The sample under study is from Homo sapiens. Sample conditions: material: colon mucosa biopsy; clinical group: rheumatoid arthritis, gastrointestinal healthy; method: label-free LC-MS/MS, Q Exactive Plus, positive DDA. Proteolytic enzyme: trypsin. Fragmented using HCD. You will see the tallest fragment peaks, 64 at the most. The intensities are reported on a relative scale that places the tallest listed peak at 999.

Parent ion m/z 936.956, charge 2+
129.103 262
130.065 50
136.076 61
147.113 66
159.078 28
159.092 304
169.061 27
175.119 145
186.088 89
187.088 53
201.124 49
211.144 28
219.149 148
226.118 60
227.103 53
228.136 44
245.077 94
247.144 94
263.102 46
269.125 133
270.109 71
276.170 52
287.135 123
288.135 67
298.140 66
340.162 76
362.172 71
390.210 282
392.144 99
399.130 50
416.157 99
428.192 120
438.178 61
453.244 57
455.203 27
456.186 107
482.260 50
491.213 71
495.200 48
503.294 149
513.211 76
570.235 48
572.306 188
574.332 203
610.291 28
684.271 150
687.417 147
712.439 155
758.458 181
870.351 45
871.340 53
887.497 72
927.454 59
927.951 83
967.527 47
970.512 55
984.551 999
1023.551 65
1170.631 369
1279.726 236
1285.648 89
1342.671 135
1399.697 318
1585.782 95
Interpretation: QGTWGGDWPEALAISQR as its M+1 isotope (high)
Modified residues: none; Formula: C83H122N24O26; Monoisotopic mass: 1870.8962 Da; Bonds covered: 14 of 16; Protein: IgG receptor FcRn large subunit p51 (FCGRT, P55899); Precursor neutral mass: 1871.897 Da (M+1 peak)
Peak labels: y9 984.551; y10 1170.631; y13 1399.697; immonium W 159.092; y3 390.210; y5 574.332; y7 758.458; b7-H2O 684.271; y4 503.294; y6 687.417; y1 175.119; y12 1342.671; b3-H2O 269.125; b3 287.135; b4-NH3 456.186; internal-WGGD 416.157; y14 1585.782; b2 186.088; y11 1285.648; prec-NH3++ 927.951; b5-NH3 513.211; y8 887.497; b3-NH3 270.109; internal-TW 288.135; internal-PEA 298.140; prec-H2O++ 927.454; b8-NH3 871.340; internal-PE 227.103; internal-PEALA 482.260; internal-IS 201.124; b6-NH3 570.235; y9-NH3 967.527; b8-H2O 870.351; internal-GT 159.078; b4-H2O 455.203; b2-NH3 169.061